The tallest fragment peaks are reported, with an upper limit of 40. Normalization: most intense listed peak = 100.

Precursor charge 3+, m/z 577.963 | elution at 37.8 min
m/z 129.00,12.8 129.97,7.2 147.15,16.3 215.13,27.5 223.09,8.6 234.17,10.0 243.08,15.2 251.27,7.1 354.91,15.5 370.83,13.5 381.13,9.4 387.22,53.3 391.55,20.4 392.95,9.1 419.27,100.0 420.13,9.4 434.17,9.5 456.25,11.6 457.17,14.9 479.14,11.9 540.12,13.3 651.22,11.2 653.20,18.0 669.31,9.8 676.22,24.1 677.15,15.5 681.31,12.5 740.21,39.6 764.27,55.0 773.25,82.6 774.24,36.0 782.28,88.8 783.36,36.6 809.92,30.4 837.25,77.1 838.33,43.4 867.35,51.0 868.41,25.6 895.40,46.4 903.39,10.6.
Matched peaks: y1 at 147.15, y2 at 234.17, y3 at 381.13, y6 at 740.21, y6²⁺ at 370.83, y7 at 837.25, y7²⁺ at 419.27, y15²⁺ at 809.92, b2 at 243.08, b4 at 456.25, b7 at 681.31, b8 at 782.28, b8²⁺ at 391.55, b9 at 895.40, b13²⁺ at 676.22, y1-H2O at 129.00, y4-NH3 at 479.14, b8-H2O at 764.27, a2 at 215.13, b8 M+1 at 783.36, y7 M+1 at 838.33
Shortlist:
1. IEGRPGATLPPM[+15.9949]DFSK: 0.99
PTMs: oxidation on M12 | Intensity explained: 63% | Bonds covered: 10 of 15 | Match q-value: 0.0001 | Species: Xenopus laevis | Observed mass: 1730.867 Da | Stretches of unproven order: G3-R4, P5-A7, P11-D13

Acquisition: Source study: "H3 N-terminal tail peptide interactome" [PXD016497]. Sampled organism(s): Xenopus laevis. The study asks why the histone variant H3.3, and in particular its serine 31, is required for Xenopus gastrulation. Biotinylated H3.3 N-terminal tail peptides (wild type, S31A, phospho-mimic S31D) were used as baits in pull-downs from interphase or mitotic Xenopus egg extracts to identify proteins attracted or repelled by the S31 change. Sample conditions: material: egg extract; extract: biotinylated H3.3 N-terminal tail peptide pull-down, streptavidin beads. Protein cleavage by trypsin. Acquisition details: instrument Orbitrap Fusion, fragmentation HCD. Fragment m/z values are accurate only to about 0.5.